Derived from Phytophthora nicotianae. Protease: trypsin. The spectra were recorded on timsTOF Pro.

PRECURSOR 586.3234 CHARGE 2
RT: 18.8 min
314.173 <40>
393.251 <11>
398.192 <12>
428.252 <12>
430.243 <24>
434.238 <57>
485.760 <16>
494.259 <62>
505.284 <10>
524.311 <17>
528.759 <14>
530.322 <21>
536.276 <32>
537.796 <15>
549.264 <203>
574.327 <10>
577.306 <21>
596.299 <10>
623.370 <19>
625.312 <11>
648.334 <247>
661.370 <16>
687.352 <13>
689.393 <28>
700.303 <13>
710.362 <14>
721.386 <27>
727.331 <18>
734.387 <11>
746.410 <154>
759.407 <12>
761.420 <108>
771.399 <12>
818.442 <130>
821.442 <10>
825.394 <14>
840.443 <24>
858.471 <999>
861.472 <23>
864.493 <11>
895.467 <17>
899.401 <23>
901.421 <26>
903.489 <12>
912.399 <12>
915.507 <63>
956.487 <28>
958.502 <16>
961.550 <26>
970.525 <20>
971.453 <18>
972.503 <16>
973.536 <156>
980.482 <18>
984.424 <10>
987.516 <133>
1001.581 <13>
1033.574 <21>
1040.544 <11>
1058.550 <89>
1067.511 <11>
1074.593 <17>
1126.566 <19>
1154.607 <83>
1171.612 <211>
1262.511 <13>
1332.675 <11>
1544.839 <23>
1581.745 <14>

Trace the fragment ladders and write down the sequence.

Precursor m/z 586.3234 at 2+ works out to 1170.632 Da neutral mass.

y series from the C-terminal end, starting value H2O + H+ (19.018):
y ion 434.238: +415.220 = a gap, left open
y ion 549.264: +115.026 = D
y ion 648.334: +99.070 = V
y ion 761.420: +113.086 = L/I
y ion 858.471: +97.051 = P
y ion 987.516: +129.045 = E
y ion 1058.550: +71.034 = A
Last y -> MH+ (whole peptide): 113.09 = L/I

Beginning at a proton (1.007), read the b ions from the N-terminus:
b ion 314.173: +313.166 = a gap, left open
b ion 524.311: +210.138 = a gap that could be L/I + P

So far the sequence reads LAEPLVD[gap 415.220], with masses in place of the unread parts. L = Leu or Ile.

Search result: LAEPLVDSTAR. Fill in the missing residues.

415.220 = STAR (calculated 415.218)
The peptide's calculated mass is 1170.624 Da.

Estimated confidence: near certain, 99%
Peak assignments:
858.471	y8+
648.334	y6+
549.264	y5+
987.516	y9+
761.420	y7+
1058.550	y10+
494.259	y9++
434.238	y4+
314.173	b3+
524.311	b5+
1040.544	y10-H2O+